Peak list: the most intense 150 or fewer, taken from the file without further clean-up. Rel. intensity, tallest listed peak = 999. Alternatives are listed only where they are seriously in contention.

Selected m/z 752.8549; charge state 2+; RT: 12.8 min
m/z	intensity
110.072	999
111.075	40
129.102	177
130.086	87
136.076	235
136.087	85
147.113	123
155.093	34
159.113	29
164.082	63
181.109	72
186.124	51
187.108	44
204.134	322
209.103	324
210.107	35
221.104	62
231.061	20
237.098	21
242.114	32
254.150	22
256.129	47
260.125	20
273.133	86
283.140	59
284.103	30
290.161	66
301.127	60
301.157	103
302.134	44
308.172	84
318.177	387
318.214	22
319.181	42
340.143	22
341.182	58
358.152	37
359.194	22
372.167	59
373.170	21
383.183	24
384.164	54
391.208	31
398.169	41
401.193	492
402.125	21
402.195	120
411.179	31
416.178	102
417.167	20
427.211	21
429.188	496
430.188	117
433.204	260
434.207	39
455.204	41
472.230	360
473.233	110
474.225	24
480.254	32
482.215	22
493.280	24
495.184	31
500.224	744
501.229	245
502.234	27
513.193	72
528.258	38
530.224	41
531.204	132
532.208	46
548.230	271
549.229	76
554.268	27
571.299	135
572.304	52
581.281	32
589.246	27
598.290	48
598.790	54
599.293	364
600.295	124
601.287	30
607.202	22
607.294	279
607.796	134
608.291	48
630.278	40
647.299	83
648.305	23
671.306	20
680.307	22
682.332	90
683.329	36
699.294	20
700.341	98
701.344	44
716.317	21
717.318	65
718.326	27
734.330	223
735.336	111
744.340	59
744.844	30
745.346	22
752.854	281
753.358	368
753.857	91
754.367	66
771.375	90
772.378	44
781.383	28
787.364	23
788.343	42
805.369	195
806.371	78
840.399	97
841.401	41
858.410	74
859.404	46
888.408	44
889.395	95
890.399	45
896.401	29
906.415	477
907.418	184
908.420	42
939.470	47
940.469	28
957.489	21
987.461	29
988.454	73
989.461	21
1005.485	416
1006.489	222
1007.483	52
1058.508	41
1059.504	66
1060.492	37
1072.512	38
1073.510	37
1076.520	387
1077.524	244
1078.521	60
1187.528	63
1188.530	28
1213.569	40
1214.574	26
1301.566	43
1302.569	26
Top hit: AGYHAVTASVDDNGK, high, 99%
Bonds covered: 12 of 14
Protein's organism: Drosophila melanogaster
Observed mass: 1503.695 Da
Order not shown by the fragments: A1-Y3
Annotation: 147.113 (y1+) | 204.134 (y2+) | 318.177 (y3+) | 433.204 (y4+) | 548.230 (y5+) | 647.299 (y6+) | 734.330 (y7+) | 805.369 (y8+) | 906.415 (y9+) | 1005.485 (y10+) | 1076.520 (y11+) | 607.294 (y12++) | 429.188 (b4+) | 500.224 (b5+) | 599.293 (b6+) | 700.341 (b7+) | 771.375 (b8+) | 858.410 (b9+) | 1072.512 (b11+) | 1187.528 (b12+) | 1301.566 (b13+) | 129.102 (y1-H2O+) | 130.086 (y1-NH3+) | 186.124 (y2-H2O+) | 187.108 (y2-NH3+) | 416.178 (y4-NH3+) | 530.224 (y5-H2O+) | 531.204 (y5-NH3+) | 630.278 (y6-NH3+) | 716.317 (y7-H2O+) | 787.364 (y8-H2O+) | 788.343 (y8-NH3+) | 888.408 (y9-H2O+) | 889.395 (y9-NH3+) | 988.454 (y10-NH3+) | 1058.508 (y11-H2O+) | 1059.504 (y11-NH3+) | 598.290 (y12-H2O++) | 680.307 (y13-NH3++) | 411.179 (b4-H2O+) | 482.215 (b5-H2O+) | 581.281 (b6-H2O+) | 682.332 (b7-H2O+) | 840.399 (b9-H2O+) | 939.470 (b10-H2O+) | 401.193 (a4+) | 472.230 (a5+) | 571.299 (a6+) | 744.340 (precursor-NH3++) | 752.854 (precursor++) | 181.109 (int HA-CO) | 209.103 (int HA) | 231.061 (int DD) | 242.114 (int TAS-H2O) | 260.125 (int TAS) | 273.133 (int YH-CO) | 301.127 (int YH) | 302.134 (int SVD) | 308.172 (int HAV) | 358.152 (int GYH) | 359.194 (int VTAS) | 372.167 (int YHA) | 373.170 (int ASVD) | 402.125 (int DDNG) | 110.072 (immonium H) | 136.076 (immonium Y) | 111.075 (immonium H isotope) | 210.107 (int HA isotope) | 319.181 (y3+ isotope) | 402.195 (a4+ isotope) | 430.188 (b4+ isotope) | 434.207 (y4+ isotope) | 473.233 (a5+ isotope) | 501.229 (b5+ isotope) | 502.234 (b5+ 2nd isotope) | 532.208 (y5-NH3+ isotope) | 549.229 (y5+ isotope) | 572.304 (a6+ isotope) | 598.790 (y12-H2O++ isotope) | 600.295 (b6+ isotope) | 607.796 (y12++ isotope) | 648.305 (y6+ isotope) | 683.329 (b7-H2O+ isotope) | 701.344 (b7+ isotope) | 735.336 (y7+ isotope) | 744.844 (precursor-NH3++ isotope) | 745.346 (precursor-NH3++ 2nd isotope) | 753.358 (precursor++ isotope) | 753.857 (precursor++ 2nd isotope) | 772.378 (b8+ isotope) | 806.371 (y8+ isotope) | 841.401 (b9-H2O+ isotope) | 890.399 (y9-NH3+ isotope) | 907.418 (y9+ isotope) | 908.420 (y9+ 2nd isotope) | 940.469 (b10-H2O+ isotope) | 989.461 (y10-NH3+ isotope) | 1006.489 (y10+ isotope) | 1073.510 (b11+ isotope) | 1077.524 (y11+ isotope) | 1078.521 (y11+ 2nd isotope) | 1188.530 (b12+ isotope) | 1302.569 (b13+ isotope)

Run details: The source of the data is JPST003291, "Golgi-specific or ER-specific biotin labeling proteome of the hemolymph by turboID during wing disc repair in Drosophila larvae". Sampled organism(s): Drosophila melanogaster. Sample conditions: material: larval hemolymph; genotype: fat body Mgat2-V5-TurboID (Golgi-targeted); treatment: wing disc ablation. Proteins were proteolysed with trypsin. Setup: Q Exactive, HCD.